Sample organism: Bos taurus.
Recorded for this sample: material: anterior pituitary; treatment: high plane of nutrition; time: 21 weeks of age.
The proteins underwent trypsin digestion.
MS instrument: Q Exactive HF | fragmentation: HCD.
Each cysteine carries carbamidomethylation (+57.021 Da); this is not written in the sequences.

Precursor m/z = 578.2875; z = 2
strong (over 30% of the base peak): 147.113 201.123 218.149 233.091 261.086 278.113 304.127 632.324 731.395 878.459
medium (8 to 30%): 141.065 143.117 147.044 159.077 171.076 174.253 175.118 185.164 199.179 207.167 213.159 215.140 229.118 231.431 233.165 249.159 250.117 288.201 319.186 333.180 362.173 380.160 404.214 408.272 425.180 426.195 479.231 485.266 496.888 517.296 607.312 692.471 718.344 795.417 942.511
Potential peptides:
- YNFVDIADAK [almost certain]
PTMs: none | Chemical formula: C53H78N12O17 | Monoisotopic mass: 1154.5608 Da | Bonds covered: 8 of 9 | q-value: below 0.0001 | Neutral mass: 1154.560 Da | Stretches of unproven order: Y1-N2
Fragment annotation:
m/z 147.113: y1
m/z 201.123: y2-17
m/z 218.149: y2
m/z 229.118: int(DI)
m/z 250.117: a2
m/z 261.086: b2-17
m/z 278.113: b2
m/z 333.180: y3
m/z 362.173: int(FVD)
m/z 404.214: y4
m/z 425.180: b3
m/z 517.296: y5
m/z 632.324: y6
m/z 731.395: y7
m/z 878.459: y8